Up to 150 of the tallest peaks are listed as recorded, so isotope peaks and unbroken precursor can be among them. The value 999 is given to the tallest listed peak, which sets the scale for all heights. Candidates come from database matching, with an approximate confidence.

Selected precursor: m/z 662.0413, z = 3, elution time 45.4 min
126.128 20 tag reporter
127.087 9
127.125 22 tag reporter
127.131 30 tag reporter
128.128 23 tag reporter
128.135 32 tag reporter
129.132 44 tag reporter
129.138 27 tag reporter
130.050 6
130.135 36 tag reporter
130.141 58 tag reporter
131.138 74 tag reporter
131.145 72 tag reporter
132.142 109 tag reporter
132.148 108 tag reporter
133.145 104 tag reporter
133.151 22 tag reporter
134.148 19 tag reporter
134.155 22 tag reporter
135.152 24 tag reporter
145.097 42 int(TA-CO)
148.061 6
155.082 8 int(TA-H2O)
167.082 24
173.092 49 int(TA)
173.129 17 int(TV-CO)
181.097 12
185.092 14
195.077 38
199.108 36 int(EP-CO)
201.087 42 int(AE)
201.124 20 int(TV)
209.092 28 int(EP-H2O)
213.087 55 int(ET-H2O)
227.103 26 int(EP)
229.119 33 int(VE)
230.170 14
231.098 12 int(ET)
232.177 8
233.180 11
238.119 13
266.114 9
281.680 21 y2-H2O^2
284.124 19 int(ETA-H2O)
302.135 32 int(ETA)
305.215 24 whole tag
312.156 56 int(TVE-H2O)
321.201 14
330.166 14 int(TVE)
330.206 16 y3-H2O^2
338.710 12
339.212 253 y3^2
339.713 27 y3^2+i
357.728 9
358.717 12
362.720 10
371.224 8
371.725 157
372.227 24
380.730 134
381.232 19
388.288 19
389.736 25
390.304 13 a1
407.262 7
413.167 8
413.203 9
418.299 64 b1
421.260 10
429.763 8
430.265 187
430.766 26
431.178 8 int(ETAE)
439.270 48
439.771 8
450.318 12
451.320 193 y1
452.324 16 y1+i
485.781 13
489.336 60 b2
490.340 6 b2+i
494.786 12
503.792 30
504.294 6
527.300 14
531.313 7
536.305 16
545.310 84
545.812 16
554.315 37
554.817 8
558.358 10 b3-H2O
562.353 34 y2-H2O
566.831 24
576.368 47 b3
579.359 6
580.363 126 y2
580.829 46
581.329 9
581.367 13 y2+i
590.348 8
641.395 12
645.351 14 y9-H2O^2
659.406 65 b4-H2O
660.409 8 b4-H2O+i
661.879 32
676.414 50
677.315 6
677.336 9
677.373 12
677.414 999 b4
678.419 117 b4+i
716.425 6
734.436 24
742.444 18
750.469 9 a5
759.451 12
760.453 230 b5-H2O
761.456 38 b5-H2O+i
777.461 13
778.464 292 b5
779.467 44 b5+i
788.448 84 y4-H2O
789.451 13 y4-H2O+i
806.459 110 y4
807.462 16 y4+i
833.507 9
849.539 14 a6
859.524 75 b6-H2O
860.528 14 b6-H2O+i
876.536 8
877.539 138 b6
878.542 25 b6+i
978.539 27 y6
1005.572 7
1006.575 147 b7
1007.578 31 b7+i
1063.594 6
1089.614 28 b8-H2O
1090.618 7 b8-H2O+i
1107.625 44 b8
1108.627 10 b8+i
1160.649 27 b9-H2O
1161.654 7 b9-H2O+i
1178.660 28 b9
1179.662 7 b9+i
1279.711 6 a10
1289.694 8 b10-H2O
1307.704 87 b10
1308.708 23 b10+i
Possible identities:
* [+304.2071]-IASTTVETAEPEK[+304.2071], 0.99
PTMs: a TMTpro tag on the N-terminus and a TMTpro tag on K13 | Monoisotopic mass: 1983.1021 Da | Mass error: -0.0 ppm | Bonds covered: 12 of 12 | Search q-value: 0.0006 | Precursor neutral mass: 1983.102 Da | Peptide ends: one end was not made by the enzyme | Stretches of unproven order: none

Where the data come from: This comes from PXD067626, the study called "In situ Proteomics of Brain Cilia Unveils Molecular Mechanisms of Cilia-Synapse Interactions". The analysed material came from Mus musculus. Experimental condition: extract: streptavidin-enriched biotinylated proteins; fraction: fraction 4. The sample was digested using trypsin. Fragment ions were generated by HCD.